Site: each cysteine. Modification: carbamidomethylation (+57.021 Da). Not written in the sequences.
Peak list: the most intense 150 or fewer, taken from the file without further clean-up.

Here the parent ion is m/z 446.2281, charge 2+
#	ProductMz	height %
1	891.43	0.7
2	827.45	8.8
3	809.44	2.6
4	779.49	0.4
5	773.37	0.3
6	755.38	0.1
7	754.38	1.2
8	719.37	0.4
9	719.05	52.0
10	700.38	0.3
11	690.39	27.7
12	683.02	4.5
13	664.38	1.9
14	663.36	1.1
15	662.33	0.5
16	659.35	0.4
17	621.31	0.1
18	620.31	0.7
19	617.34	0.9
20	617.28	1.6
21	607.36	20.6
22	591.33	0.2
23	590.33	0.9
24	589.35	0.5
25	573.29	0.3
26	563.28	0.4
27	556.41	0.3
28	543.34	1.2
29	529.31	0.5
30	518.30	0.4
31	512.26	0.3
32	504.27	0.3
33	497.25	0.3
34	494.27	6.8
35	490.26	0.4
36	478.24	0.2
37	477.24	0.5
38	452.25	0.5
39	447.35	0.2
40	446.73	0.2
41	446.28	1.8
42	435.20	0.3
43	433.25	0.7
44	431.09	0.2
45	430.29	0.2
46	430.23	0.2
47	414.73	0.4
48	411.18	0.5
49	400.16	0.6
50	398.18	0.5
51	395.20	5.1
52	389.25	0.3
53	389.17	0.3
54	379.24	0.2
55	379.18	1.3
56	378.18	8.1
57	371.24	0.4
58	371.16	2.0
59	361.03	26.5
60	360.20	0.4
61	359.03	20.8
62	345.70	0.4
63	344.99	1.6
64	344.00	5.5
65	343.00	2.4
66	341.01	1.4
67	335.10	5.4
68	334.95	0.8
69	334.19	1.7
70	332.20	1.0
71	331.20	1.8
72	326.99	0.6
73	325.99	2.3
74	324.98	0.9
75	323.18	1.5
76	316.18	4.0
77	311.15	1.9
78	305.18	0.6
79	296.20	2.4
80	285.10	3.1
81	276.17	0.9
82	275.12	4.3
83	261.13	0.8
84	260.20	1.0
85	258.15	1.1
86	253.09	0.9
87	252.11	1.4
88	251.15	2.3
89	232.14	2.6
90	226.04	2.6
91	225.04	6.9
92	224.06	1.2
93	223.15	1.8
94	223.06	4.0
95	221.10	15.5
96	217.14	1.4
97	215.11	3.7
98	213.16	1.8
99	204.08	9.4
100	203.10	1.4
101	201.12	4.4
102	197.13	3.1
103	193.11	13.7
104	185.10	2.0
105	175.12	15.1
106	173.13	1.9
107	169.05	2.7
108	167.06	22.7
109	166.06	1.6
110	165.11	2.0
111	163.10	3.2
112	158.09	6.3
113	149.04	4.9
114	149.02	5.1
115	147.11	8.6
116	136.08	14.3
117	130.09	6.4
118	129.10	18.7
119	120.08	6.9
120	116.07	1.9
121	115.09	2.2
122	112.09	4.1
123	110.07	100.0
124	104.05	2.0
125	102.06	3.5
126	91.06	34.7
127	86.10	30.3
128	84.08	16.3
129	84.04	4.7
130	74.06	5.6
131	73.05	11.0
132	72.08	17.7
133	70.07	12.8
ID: HM[Oxidation]LVYGR (0.99)
Elemental formula: C39H62N12O10S
Calculated mass: 890.4433 Da
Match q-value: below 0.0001
Protein: Mitochondrial-processing peptidase subunit beta (A0A3Q0KC72)
Residues: 410-416
Species: Schistosoma mansoni
Stretches of unproven order: none
Ions assigned: [(72.08, "imm(V)"), (86.10, "imm(L/I)"), (104.05, "imm(M)"), (110.07, "imm(H)"), (112.09, "imm(R-NH3)"), (136.08, "imm(Y)"), (158.09, "y1-NH3"), (175.12, "y1"), (215.11, "y2-NH3"), (221.10, "b2-CH4SO"), (232.14, "y2"), (285.10, "b2"), (334.19, "b3-CH4SO"), (378.18, "y3-NH3"), (379.18, "y3-NH3 13C"), (395.20, "y3"), (398.18, "b3"), (433.25, "b4-CH4SO"), (477.24, "y4-NH3"), (478.24, "y4-NH3 13C"), (494.27, "y4"), (497.25, "b4"), (590.33, "y5-NH3"), (591.33, "y5-NH3 13C"), (607.36, "y5"), (690.39, "y6-CH4SO"), (754.38, "y6"), (755.38, "y6 13C")]

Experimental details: This one is from Schistosoma mansoni. The sample: material: male head; time: adult, 45 days after mouse infection; sex: male. Cleavage enzyme: trypsin.